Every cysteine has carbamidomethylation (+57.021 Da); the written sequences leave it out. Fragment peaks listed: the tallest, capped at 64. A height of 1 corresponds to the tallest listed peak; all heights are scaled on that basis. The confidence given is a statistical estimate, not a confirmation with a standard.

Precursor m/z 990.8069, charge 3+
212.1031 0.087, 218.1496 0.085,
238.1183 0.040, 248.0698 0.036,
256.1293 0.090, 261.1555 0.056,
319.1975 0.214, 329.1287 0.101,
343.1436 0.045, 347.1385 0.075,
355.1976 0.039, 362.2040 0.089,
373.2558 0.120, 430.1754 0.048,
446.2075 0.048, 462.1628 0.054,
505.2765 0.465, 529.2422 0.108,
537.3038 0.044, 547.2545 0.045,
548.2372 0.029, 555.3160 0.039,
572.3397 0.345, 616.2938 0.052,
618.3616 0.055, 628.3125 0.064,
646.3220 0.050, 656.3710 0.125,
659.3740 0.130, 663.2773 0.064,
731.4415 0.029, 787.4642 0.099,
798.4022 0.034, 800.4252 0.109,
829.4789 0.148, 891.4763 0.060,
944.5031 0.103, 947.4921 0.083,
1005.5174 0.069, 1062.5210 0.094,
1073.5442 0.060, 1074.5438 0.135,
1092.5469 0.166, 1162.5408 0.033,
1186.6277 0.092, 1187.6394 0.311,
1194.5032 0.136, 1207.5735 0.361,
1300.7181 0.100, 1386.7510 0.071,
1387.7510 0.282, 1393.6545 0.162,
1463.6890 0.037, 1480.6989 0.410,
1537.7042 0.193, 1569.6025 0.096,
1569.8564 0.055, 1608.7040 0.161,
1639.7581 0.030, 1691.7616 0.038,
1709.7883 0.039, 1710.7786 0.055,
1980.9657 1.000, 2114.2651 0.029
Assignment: VSCVTVSDSGIGVATGSWDSNCLIWTAK
Conf.: almost certain
Modifications: only the fixed ones | Theoretical neutral mass: 2969.3899 Da | Share of listed intensity explained: 39% | Backbone bonds with an ion: 18 of 27 | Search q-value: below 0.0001 | Protein match: Putative guanine nucleotide-binding protein beta 1, 4 (G protein beta1, 4) (G4VTR5) | Location: 349-376 | Taxon: Schistosoma mansoni | Neutral mass: 2969.399 Da | Residues whose order the peaks leave open: V1-C3, S7-G12, A14-T15, A27-K28
Interpreted peaks:
  218.1496 y2
  319.1975 y3
  505.2765 y4
  618.3616 y5
  731.4415 y6
  891.4763 y7
  1005.5174 y8
  1092.5469 y9
  1207.5735 y10
  1393.6545 y11
  1480.6989 y12
  1537.7042 y13
  1709.7883 y15
  347.1385 b3
  446.2075 b4
  547.2545 b5
  646.3220 b6
  1162.5408 b12
  1074.5438 y9-H2O
  329.1287 b3-H2O
  529.2422 b5-H2O
  628.3125 b6-H2O
  1710.7786 y15 13C

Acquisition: Material from Schistosoma mansoni was analysed. Proteolysis was carried out with trypsin.